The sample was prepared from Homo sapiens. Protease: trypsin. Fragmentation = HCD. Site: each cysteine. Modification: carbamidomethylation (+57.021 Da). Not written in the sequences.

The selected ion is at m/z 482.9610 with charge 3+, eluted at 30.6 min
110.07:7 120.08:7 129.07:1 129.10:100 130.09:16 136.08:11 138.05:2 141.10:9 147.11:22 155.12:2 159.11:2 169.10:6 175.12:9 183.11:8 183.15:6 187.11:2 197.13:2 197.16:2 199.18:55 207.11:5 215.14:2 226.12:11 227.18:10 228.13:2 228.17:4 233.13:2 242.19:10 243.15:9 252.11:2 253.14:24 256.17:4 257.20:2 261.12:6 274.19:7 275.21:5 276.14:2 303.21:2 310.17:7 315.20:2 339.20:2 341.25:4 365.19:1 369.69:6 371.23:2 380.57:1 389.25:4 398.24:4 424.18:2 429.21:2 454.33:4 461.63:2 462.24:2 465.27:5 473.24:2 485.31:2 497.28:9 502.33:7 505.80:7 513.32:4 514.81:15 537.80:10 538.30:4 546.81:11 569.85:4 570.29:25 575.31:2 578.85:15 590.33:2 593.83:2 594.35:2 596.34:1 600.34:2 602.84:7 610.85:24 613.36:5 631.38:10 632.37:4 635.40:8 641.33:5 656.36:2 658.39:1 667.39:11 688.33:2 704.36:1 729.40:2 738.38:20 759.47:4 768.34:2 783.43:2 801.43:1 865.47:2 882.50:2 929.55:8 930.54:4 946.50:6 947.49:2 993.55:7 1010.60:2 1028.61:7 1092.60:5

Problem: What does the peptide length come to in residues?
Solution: Number of residues: 12.

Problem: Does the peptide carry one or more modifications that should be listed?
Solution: Yes, list oxidation on M6.

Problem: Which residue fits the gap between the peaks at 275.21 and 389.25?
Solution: The difference is 114.04, which corresponds to asparagine (N), residue mass 114.04.

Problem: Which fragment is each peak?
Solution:
147.11 y1
275.21 y2
389.25 y3
502.33 y4
631.38 y5
759.47 y6
993.55 y8
497.28 y8++
1092.60 y9
546.81 y9++
610.85 y10++
667.39 y11++
227.18 b2
454.33 b4
129.10 y1-H2O
130.09 y1-NH3
257.20 y2-H2O
485.31 y4-NH3
613.36 y5-H2O
371.23 y6-H2O++
465.27 y8-CH4SO++
1028.61 y9-CH4SO
514.81 y9-CH4SO++
537.80 y9-H2O++
538.30 y9-NH3++
578.85 y10-CH4SO++
635.40 y11-CH4SO++
658.39 y11-H2O++
199.18 a2
461.63 precursor-CH4SO+++
315.20 int(KVS)
341.25 int(LKV)

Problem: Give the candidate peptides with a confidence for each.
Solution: ILKVSM[+15.9949]KELNKK
Posterior probability: 99%